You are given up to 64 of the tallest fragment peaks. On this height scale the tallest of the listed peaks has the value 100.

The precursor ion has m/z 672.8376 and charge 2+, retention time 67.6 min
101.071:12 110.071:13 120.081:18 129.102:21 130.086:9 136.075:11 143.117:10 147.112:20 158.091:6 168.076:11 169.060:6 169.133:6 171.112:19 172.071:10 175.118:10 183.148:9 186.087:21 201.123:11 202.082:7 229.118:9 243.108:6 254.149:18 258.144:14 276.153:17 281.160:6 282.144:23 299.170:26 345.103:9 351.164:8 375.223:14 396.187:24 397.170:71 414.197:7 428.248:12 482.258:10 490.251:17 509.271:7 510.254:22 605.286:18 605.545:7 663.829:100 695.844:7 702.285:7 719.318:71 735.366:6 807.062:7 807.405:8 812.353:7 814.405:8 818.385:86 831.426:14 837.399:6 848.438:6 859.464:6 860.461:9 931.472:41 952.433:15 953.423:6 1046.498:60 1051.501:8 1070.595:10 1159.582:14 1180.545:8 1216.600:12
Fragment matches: 101.07: a1, 129.10: y1-H2O, 130.09: y1-NH3, 143.12: int. GI-CO, 147.11: y1, 158.09: a2, 168.08: b2-H2O, 169.06: b2-NH3, 171.11: int. GI, 186.09: b2, 201.12: int. ID-CO, 229.12: int. ID, 258.14: y2-H2O, 276.15: y2, 281.16: b3-H2O, 282.14: b3-NH3, 299.17: b3, 345.10: int. NDD, 375.22: y3, 396.19: b4-H2O, 397.17: b4-NH3, 414.20: b4, 490.25: y4, 509.27: b5-H2O, 510.25: b5-NH3, 663.83: parent-H2O²⁺, 702.29: y6-NH3, 719.32: y6, 818.39: y7, 931.47: y8, 952.43: b9-H2O, 953.42: b9-NH3, 1046.50: y9, 1051.50: b10-H2O, 1159.58: y10, 1180.55: b11-H2O, 1216.60: y11
Best hit: QGIDLVNDDVEK (0.99)
Molecular formula: C56H93N15O23 | Precursor error: +2.8 ppm | Bonds covered: 10 of 11 | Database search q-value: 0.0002 | Precursor neutral mass: 1343.661 Da

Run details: Enzymatic digestion was performed using trypsin. Instrument: Q Exactive HF, HCD.